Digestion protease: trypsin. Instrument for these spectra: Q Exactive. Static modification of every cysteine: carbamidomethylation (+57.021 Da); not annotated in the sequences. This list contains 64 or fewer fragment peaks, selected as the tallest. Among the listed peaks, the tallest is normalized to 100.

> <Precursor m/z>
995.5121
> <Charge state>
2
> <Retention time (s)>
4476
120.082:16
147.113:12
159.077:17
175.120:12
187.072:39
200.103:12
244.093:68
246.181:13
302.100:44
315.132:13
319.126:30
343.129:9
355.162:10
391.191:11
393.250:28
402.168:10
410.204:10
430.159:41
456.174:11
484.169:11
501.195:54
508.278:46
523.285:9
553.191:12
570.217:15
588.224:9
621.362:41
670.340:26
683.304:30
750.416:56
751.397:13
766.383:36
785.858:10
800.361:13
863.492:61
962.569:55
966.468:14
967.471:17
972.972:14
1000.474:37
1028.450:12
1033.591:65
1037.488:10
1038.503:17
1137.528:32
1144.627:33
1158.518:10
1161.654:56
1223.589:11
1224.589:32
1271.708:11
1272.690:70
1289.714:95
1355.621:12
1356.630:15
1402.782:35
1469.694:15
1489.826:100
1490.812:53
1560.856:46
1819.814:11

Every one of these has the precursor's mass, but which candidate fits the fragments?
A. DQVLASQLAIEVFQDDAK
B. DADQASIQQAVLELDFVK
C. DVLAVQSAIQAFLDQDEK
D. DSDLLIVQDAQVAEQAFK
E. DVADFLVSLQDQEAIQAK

B, that is, DADQASIQQAVLELDFVK. Per candidate, the matched b and y ions number 2 for A, 20 for B, 1 for C, 1 for D and 1 for E.

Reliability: 99%
Fragment assignments: F immonium (120.082), y1 (147.113), a2 (159.077), b2 (187.072), internal QA (200.103), internal DQ (244.093), y2 (246.181), b3 (302.100), internal ADQ (315.132), y3 (393.250), b4 (430.159), b5-NH3 (484.169), b5 (501.195), y4 (508.278), b6-H2O (570.217), b6 (588.224), y5 (621.362), b7-H2O (683.304), y6 (750.416), y7 (863.492), y8 (962.569), b10 (1028.450), y9 (1033.591), y10-NH3 (1144.627), y10 (1161.654), b12-NH3 (1223.589), y11-H2O (1271.708), y11-NH3 (1272.690), y11 (1289.714), y12 (1402.782), y13 (1489.826), y14 (1560.856)
Probably co-isolated: VMRPGEPPTMDSAEAMFHSLFFDSER (3+, m/z 995.45): y1 (175.120), y3 (391.191), b6 (670.340), y6 (800.361), y8 (1000.474), y9 (1137.528)